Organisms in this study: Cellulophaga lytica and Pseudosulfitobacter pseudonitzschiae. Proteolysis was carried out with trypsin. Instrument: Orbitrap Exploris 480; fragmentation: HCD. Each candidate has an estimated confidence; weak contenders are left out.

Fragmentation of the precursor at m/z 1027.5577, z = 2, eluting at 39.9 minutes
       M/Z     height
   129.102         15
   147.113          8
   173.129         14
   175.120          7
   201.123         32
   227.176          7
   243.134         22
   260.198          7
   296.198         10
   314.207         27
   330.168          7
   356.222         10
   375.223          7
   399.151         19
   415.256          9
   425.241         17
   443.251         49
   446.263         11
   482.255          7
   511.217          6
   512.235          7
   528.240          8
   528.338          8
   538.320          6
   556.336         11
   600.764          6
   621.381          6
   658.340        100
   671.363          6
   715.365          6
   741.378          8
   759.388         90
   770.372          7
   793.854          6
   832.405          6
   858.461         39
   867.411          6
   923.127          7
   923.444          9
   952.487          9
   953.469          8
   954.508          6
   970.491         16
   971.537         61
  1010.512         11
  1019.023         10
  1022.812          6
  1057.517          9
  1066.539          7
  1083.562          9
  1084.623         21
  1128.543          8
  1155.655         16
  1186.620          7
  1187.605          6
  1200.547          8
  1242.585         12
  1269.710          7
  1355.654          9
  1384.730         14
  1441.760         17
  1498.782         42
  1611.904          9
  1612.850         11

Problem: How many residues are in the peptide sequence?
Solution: Its length is 20 residues.

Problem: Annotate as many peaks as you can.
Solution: 147.113 (y1 +K), 260.198 (y2 +I), 375.223 (y3 +D), 446.263 (y4 +A), 658.340 (y6 +PD), 759.388 (y7 +T), 858.461 (y8 +V), 971.537 (y9 +I), 1084.623 (y10 +I), 1155.655 (y11 +A), 1269.710 (y12 +N), 1384.730 (y13 +N(deam)), 1441.760 (y14 +G), 1498.782 (y15 +G), 201.123 (b2 +SL), 314.207 (b3 +L), 443.251 (b4 +E), 556.336 (b5 +L), 970.491 (b10), 1083.562 (b11 +I), 129.102 (y1-H2O), 741.378 (y7-H2O), 954.508 (y9-NH3), 296.198 (b3-H2O), 425.241 (b4-H2O), 538.320 (b5-H2O), 952.487 (b10-H2O), 953.469 (b10-NH3), 1066.539 (b11-NH3), 173.129 (a2), 415.256 (a4), 528.338 (a5), 1019.023 (precursor-NH3 2+), 227.176 (int LL), 243.134 (int LE), 399.151 (int PDAD), 512.235 (int PDADI)

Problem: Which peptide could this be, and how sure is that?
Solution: SLLELGGN(deam)NAIIVTPDADIK
Certainty: 95%
Other possibilities: none

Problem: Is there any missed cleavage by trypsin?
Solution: Zero missed sites.

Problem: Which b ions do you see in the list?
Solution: b2, b3, b4, b5, b10 and b11.

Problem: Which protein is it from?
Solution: aldehyde dehydrogenase (NAD(+)) (Celly_1128, F0RFK8, Cellulophaga lytica), residues 266 to 285.